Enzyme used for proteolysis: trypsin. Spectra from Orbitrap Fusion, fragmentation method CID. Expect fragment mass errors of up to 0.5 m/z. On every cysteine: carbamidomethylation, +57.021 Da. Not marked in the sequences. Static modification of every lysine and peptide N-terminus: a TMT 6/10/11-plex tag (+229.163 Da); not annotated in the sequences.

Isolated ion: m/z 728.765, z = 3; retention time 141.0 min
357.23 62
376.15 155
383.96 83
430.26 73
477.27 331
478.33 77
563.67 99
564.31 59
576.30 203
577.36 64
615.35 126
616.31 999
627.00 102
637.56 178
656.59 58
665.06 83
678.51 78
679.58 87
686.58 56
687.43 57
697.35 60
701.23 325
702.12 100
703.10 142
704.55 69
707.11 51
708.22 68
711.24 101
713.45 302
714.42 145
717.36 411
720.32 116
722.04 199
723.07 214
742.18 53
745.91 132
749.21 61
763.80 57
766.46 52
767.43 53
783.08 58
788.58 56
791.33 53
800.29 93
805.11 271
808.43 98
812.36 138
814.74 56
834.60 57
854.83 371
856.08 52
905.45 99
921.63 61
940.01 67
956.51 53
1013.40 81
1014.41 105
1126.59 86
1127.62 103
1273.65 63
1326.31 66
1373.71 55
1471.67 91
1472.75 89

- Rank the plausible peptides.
  1) IALGNEEGLFVVHVTK, confident

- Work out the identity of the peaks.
  854.83 is b14^2, 477.27 is y2, 713.45 is y4, 805.11 is b13^2, 723.07 is prec-H2O^3, 576.30 is y3, 637.56 is b10^2, 376.15 is y1, 714.42 is y4 13C, 812.36 is y5, 615.35 is y9^2, 905.45 is b15^2, 563.67 is b9^2, 1471.67 is b12, 1472.75 is b12 13C, 679.58 is y10^2, 1126.59 is b9, 1013.40 is b8, 478.33 is y2 13C, 1273.65 is b10, 357.23 is y4^2, 921.63 is y15^2, 956.51 is b7